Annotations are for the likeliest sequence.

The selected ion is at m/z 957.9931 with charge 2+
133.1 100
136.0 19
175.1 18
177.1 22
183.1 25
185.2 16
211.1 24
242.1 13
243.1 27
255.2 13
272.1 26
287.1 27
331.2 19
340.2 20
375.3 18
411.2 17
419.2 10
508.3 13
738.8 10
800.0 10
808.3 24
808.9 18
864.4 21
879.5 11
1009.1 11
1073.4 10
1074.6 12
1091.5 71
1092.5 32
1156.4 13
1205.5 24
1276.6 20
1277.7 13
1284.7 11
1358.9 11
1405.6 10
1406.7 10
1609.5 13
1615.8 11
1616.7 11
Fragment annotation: 242.1 = y2-H2O | 243.1 = y2-NH3 | 272.1 = a2 | 808.3 = y14²⁺ | 879.5 = y7 | 1073.4 = y9-H2O | 1074.6 = y9-NH3 | 1091.5 = y9 | 1092.5 = y9 M+1 | 1205.5 = y10 | 1276.6 = y11 | 1277.7 = y11 M+1 | 1405.6 = y12 | 1406.7 = y12 M+1 | 1615.8 = y14 | 1616.7 = y14 M+1
Ranking:
* WLPLEANPDVMNQFLK	very likely, 90%
Modifications: none
Chemical formula: C89H135N21O24S
Theoretical neutral mass: 1913.9710 Da
Mass error: +0.4 ppm
Backbone bonds with an ion: 6 of 15
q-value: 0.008
Source protein: Ubiquitin carboxyl-terminal hydrolase (uchl3.L, Q5XHE2)
Position in protein: 6-21
Taxon: Xenopus laevis
Observed mass: 1913.972 Da
Residues the ladder does not order: W1-L2, P3-L4, P8-D9, V10-K16

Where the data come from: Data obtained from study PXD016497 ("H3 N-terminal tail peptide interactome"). Species sampled: Xenopus laevis. The sample: material: egg extract; extract: biotinylated H3.3 N-terminal tail peptide pull-down, streptavidin beads. Proteolysis was carried out with trypsin. Instrument used: Orbitrap Fusion. Fragmentation used: HCD. Low-resolution MS/MS; allow 0.5 m/z on fragment masses.